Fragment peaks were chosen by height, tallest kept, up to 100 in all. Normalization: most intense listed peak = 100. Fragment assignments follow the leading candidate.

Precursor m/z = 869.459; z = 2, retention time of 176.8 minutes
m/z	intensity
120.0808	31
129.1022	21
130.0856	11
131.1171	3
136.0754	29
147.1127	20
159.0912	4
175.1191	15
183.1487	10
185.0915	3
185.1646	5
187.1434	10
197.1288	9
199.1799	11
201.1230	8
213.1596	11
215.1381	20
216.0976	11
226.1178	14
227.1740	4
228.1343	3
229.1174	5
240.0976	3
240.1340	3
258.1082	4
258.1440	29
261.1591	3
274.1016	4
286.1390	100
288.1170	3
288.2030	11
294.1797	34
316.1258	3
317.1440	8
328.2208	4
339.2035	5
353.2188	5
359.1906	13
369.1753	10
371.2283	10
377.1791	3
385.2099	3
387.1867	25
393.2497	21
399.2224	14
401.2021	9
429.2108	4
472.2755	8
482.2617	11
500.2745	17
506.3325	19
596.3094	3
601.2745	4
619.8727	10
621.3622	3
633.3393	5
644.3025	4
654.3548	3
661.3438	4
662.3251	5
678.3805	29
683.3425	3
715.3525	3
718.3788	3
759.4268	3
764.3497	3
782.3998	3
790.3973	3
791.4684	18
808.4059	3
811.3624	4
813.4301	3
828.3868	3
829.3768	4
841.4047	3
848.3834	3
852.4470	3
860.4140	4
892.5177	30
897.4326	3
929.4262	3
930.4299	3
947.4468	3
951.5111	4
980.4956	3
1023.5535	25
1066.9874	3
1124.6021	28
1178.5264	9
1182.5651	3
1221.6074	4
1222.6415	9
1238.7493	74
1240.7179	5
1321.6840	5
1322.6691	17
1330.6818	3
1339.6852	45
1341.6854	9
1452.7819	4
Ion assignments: 120.0808 [immonium F]; 129.1022 [y1-H2O]; 130.0856 [y1-NH3]; 147.1127 [y1]; 185.1646 [IV-CO internal]; 187.1434 [IT-CO internal]; 197.1288 [IT-H2O internal]; 199.1799 [II-CO internal]; 201.1230 [DI-CO internal]; 213.1596 [IV internal]; 215.1381 [IT internal]; 216.0976 [TN internal]; 227.1740 [II internal]; 229.1174 [DI internal]; 258.1440 [a3]; 286.1390 [b3]; 294.1797 [y2]; 317.1440 [TNT internal]; 328.2208 [IIT internal]; 371.2283 [a4]; 385.2099 [GDIV internal]; 387.1867 [TLGD internal]; 393.2497 [y3]; 399.2224 [b4]; 472.2755 [a5]; 482.2617 [b5-H2O]; 500.2745 [b5]; 506.3325 [y4]; 596.3094 [b6-H2O]; 621.3622 [y5]; 661.3438 [y6-NH3]; 678.3805 [y6]; 715.3525 [b7]; 718.3788 [y13-NH3 2+]; 791.4684 [y7]; 828.3868 [b8-H2O]; 829.3768 [b8-NH3]; 892.5177 [y8]; 929.4262 [b9-H2O]; 930.4299 [b9-NH3]; 947.4468 [b9]; 1023.5535 [y9]; 1124.6021 [y10]; 1221.6074 [y11-NH3]; 1321.6840 [y12-H2O]; 1322.6691 [y12-NH3]; 1339.6852 [y12]; 1452.7819 [y13]
Proposed peptides:
  GDIITNTMTLGDIVFK | very strong, 99%
Modifications: none
Calculated monoisotopic mass: 1736.9019 Da
Backbone bonds with an ion: 13 of 15
From protein: Fatty acid-binding protein, liver (FABP1, P07148)
Protein's organism: Homo sapiens
Order taken from the database: G1-I3

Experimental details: Source organism: Homo sapiens. Sample conditions: material: colon mucosal biopsy (sigmoid colon); clinical group: healthy; treatment: RNAlater; time: 0 min before stabilization; method: label-free nanoLC-MS/MS, Q Exactive Plus, positive HCD. The data were collected using HCD fragmentation.